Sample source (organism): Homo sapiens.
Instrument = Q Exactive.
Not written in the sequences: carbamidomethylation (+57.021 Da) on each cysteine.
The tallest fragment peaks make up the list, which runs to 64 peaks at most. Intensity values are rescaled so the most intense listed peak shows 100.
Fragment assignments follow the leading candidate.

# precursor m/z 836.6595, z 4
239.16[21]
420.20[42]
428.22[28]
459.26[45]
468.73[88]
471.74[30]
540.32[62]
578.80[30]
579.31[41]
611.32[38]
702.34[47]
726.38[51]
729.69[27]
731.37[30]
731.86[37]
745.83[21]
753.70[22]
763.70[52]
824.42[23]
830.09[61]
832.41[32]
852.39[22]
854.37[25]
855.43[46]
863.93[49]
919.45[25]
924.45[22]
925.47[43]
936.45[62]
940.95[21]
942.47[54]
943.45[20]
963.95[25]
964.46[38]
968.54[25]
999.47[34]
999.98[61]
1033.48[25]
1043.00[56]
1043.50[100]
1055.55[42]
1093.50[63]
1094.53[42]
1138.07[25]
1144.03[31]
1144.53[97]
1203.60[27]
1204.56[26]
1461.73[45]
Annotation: nothing assigned
Potential peptides: unassigned
Measured neutral mass: 3342.609 Da